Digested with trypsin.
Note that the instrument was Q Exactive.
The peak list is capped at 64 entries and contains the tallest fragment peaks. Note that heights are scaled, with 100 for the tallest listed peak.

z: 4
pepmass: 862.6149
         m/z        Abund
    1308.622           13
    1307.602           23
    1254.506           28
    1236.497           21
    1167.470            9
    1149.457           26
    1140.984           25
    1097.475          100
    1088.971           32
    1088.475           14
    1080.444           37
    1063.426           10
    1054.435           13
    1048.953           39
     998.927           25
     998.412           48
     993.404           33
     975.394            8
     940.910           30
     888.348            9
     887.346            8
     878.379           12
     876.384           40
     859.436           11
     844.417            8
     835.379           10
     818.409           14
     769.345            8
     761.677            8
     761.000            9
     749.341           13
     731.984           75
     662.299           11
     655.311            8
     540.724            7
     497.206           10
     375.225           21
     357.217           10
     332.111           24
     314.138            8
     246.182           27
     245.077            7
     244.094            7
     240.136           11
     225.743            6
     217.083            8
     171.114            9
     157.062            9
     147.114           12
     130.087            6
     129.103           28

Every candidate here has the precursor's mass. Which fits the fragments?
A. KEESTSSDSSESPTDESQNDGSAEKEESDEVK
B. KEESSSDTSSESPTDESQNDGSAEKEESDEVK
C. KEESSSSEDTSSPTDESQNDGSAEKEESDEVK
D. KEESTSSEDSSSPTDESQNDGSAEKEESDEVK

Option D: KEESTSSEDSSSPTDESQNDGSAEKEESDEVK.

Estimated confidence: 0.99
Assignments: 129.103 y1-18; 130.087 y1-17; 147.114 y1; 217.083 ES internal; 240.136 b2-18; 245.077 ED internal; 246.182 y2; 314.138 PTD internal; 332.111 SED internal; 357.217 y3-18; 375.225 y3; 497.206 b9^2; 540.724 b10^2; 662.299 b6; 731.984 y20^3; 749.341 b7; 761.000 y21^3; 835.379 y7; 876.384 y16^2; 878.379 b8; 940.910 y17^2; 975.394 b9-18; 993.404 b9; 998.412 y18^2; 1048.953 y19^2; 1063.426 b10-17; 1080.444 b10; 1088.475 y20-18^2; 1088.971 y20-17^2; 1097.475 y20^2; 1140.984 y21^2; 1149.457 b11-18; 1167.470 b11; 1236.497 b12-18; 1254.506 b12; 1307.602 y12